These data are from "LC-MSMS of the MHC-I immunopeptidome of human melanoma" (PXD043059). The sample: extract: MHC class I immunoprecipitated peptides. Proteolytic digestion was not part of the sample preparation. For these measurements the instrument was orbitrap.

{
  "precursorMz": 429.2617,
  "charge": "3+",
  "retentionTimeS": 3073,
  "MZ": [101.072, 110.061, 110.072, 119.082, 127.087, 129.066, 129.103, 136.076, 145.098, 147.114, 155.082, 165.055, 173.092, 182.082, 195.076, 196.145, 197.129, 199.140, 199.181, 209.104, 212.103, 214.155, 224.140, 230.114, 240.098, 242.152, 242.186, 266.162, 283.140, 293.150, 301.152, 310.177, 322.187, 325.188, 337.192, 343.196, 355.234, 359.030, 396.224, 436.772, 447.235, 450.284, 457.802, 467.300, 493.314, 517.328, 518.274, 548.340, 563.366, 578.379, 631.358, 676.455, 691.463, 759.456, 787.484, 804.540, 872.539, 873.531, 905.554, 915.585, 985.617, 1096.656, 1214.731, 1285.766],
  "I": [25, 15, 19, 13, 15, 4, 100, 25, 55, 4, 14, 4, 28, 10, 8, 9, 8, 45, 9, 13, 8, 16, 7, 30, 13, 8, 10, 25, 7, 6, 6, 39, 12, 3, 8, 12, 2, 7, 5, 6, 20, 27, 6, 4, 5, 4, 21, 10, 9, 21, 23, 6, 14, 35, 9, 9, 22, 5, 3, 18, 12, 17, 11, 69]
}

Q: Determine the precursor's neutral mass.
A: 1284.763 Da = 3 × (m/z − 1.00728).

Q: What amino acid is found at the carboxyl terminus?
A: Y (tyrosine).

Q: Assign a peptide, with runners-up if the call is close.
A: ATQLLKLAHKY (confidence 99%)

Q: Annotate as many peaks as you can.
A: 182.082 y1, 310.177 y2, 447.235 y3, 518.274 y4, 631.358 y5, 759.456 y6, 872.539 y7, 436.772 y7²⁺, 985.617 y8, 493.314 y8²⁺, 1214.731 y10, 173.092 b2, 301.152 b3, 293.150 y2-NH3, 1096.656 y9-NH3, 155.082 b2-H2O, 283.140 b3-H2O, 396.224 b4-H2O, 145.098 a2, 1285.766 precursor, 322.187 internal LAH, 325.188 internal TQL-H2O, 343.196 internal TQL, 355.234 internal QLL, 450.284 internal KLAH, 101.072 Q immonium, 110.072 H immonium, 136.076 Y immonium

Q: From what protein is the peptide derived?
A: Large ribosomal subunit protein eL8 (RPL7A, P62424), residues 92 to 102.

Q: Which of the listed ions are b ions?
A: b2 and b3.

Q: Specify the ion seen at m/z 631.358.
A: Peak m/z 631.358 -> y5: the last 5 residues (LAHKY), charge 1+.

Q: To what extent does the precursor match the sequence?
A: Taking 429.2591 as the calculated m/z, the error equals +6.1 ppm.